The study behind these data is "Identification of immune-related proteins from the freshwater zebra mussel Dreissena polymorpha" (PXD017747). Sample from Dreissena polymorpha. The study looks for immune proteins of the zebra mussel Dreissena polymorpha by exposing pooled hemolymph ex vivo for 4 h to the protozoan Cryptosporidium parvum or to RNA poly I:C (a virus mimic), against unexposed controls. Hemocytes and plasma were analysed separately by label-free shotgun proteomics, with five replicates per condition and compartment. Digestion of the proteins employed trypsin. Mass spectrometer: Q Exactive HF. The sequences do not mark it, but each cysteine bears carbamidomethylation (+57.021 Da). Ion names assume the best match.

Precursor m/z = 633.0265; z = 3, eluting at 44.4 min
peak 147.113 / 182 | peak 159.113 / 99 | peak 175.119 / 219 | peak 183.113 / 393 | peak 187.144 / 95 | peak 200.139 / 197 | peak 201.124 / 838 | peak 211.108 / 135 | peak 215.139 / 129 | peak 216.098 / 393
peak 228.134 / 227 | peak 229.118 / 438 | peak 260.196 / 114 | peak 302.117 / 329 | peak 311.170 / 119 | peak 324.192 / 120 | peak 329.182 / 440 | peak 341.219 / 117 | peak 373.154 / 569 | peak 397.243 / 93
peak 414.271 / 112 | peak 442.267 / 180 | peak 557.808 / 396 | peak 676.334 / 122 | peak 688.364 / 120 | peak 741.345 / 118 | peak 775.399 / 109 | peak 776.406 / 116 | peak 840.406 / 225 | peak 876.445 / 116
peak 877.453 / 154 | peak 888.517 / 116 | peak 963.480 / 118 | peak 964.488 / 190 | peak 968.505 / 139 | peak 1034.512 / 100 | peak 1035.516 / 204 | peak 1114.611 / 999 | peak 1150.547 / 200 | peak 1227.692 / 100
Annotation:
147.11: y1 +K
888.52: y7
1114.61: y9 +PE
557.81: y9(2+)
1227.69: y10 +I
229.12: b2 +EV
211.11: b2-H2O
324.19: b3-H2O
201.12: a2
311.17: int. LTN-H2O
329.18: int. LTN
341.22: int. NLI
442.27: int. LTNL
741.35: int. PEKQEE
Peptide matches:
1) EVLTNLIPEKQEEVKK, 90%
Modifications: none
Theoretical neutral mass: 1896.0568 Da
Precursor error: +0.5 ppm
Intensity explained: 47%
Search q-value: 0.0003
Order not fixed by the main ion series: E1-V2, L3-L6, P8-E9, K10-K15